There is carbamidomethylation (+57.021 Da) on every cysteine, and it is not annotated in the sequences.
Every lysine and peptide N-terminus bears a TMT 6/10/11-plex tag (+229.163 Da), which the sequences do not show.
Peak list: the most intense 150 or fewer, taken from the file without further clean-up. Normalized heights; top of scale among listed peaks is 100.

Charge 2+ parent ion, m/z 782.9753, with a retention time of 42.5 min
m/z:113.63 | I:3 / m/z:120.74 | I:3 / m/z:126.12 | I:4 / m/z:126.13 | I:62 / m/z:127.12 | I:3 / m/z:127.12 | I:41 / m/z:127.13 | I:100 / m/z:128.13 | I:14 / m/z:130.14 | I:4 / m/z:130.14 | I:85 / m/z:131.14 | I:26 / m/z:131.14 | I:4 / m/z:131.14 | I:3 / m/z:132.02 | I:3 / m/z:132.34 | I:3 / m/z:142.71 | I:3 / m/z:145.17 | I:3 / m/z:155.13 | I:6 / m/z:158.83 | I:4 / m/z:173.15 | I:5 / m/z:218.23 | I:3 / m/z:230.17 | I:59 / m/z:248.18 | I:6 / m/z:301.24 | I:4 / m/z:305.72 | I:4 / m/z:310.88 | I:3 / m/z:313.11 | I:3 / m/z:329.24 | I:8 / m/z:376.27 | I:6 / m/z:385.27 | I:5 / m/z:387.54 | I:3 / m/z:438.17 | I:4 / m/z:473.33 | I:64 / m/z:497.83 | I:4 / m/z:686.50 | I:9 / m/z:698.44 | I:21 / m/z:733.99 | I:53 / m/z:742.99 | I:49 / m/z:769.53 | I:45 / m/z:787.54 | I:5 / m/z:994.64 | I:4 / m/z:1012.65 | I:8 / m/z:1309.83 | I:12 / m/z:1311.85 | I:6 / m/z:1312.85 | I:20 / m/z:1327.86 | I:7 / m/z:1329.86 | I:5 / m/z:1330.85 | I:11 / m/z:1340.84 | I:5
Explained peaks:
376.27 y1
473.33 y2
698.44 y4
329.24 b1
686.50 b2
769.53 b3-98
994.64 b5-98
497.83 b5-98^2
301.24 a1
733.99 precursor-98^2
230.17 whole tag
126.12 reporter
126.13 reporter
127.12 reporter
127.12 reporter
127.13 reporter
128.13 reporter
130.14 reporter
130.14 reporter
131.14 reporter
131.14 reporter
131.14 reporter
Peptide call: VKT(ph)PQPK
Confidence: 0.99
Modifications: phosphorylation on T3; Chemical formula: C60[13C]12H125N13[15N]3O19P; Bond coverage: 5 of 6; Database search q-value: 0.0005; From protein: Histone H1.3 (H1-3, P16402); Protein's organism: Homo sapiens; Measured neutral mass: 1563.936 Da; Residues whose order the peaks leave open: P4-Q5

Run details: Sample: Homo sapiens. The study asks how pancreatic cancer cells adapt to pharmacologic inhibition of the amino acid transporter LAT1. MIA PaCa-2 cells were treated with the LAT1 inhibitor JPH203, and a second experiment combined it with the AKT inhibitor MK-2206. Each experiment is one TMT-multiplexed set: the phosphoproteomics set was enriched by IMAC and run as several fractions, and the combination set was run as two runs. Proteins were proteolysed with trypsin. MS used: Q Exactive.